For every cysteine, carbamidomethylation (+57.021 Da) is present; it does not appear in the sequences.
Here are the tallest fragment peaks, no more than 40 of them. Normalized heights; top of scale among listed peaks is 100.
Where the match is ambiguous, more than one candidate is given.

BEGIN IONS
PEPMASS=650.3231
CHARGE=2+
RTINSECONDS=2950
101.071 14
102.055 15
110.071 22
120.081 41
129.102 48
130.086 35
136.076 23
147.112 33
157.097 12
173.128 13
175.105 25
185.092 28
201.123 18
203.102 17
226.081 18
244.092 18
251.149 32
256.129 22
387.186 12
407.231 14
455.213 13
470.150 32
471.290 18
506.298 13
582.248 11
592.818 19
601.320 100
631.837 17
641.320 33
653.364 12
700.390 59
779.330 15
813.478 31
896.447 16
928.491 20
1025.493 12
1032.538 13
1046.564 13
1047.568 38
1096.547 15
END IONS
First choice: QNEDIVPDIEK
Posterior probability: 0.95
Monoisotopic mass: 1298.6354 Da; Intensity explained: 50%; Bonds covered: 5 of 10; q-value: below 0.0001; Precursor neutral mass: 1298.632 Da
Marked peaks:
  101.071 a1
  102.055 imm E
  129.102 y1-H2O
  130.086 y1-NH3
  147.112 y1
  226.081 b2-NH3
  244.092 int NE
  455.213 int PDIE
  470.150 b4-NH3
  582.248 b5-H2O
  601.320 y5
  641.320 precursor-H2O++
  700.390 y6
  813.478 y7
  928.491 y8

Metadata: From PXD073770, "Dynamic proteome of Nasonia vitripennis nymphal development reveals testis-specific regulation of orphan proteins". Sample origin: Nasonia vitripennis. The digest was prepared with trypsin. For these measurements the instrument was Q Exactive HF.